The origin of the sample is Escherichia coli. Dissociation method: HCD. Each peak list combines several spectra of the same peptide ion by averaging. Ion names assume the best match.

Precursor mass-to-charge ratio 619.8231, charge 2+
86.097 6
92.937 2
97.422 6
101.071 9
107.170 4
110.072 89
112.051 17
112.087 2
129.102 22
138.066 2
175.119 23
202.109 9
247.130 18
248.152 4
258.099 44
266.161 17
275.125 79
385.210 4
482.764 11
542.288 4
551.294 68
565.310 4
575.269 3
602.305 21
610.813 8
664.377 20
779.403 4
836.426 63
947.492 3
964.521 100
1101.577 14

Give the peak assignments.
175.119: y1 +R
565.310: y5
664.377: y6 +V
779.403: y7 +D
836.426: y8 +G
964.521: y9 +K
482.764: y9++
1101.577: y10 +H
551.294: y10++
275.125: b2 +HH
575.269: b5 +KGD
947.492: y9-NH3
542.288: y10-H2O++
385.210: b3-H2O
247.130: a2
610.813: precursor-H2O++
266.161: internal-HK
110.072: Imm-H
112.087: Imm-R-NH3

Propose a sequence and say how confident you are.
HHKGDVFATAR (0.99)

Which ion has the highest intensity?
m/z 964.521 is y9: the last 9 residues (KGDVFATAR), charge 1+.

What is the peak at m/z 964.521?
For m/z 964.521, the assignment is y9: the last 9 residues (KGDVFATAR), charge 1+.